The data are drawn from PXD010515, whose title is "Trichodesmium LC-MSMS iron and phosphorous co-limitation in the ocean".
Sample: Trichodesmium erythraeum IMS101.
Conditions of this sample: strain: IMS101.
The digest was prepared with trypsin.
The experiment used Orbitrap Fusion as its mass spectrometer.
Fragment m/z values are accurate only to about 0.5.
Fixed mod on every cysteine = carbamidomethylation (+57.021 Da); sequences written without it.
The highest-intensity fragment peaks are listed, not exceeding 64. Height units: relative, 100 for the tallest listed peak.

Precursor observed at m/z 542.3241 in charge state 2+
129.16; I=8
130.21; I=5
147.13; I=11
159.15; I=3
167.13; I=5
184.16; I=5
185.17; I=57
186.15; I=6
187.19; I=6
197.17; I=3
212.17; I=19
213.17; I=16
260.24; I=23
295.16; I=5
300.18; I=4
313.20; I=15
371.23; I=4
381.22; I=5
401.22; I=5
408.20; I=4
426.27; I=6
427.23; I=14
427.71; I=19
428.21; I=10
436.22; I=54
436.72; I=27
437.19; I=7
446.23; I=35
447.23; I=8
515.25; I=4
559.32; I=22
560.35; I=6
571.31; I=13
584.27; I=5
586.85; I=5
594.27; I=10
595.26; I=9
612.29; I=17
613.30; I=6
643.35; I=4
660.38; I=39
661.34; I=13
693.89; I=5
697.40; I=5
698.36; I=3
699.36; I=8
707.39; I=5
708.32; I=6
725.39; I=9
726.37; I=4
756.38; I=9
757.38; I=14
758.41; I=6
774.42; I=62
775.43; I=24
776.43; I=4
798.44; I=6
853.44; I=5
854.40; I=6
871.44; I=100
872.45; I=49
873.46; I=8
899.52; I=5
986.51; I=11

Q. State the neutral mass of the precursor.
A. 1082.634 Da, found by subtracting 1.00728 from the m/z and multiplying the difference by 2.

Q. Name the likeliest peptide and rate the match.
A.
* VLPNTLGELK	very high

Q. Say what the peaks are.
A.
- y1, 147.13
- y2, 260.24
- y4, 446.23
- y5, 559.32
- y6, 660.38
- y7, 774.42
- y8, 871.44
- y8++, 436.22
- b2, 213.17
- y1-H2O, 129.16
- y3-H2O, 371.23
- y6-NH3, 643.35
- y7-H2O, 756.38
- y7-NH3, 757.38
- y8-H2O, 853.44
- y8-NH3, 854.40
- y8-H2O++, 427.23
- a2, 185.17
- y4 isotope, 447.23
- y5 isotope, 560.35
- y6 isotope, 661.34
- y7-NH3 isotope, 758.41
- y7 isotope, 775.43
- y8 isotope, 872.45

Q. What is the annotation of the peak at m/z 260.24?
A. m/z 260.24 is due to y2, that is, the last 2 residues (LK), charge 1+.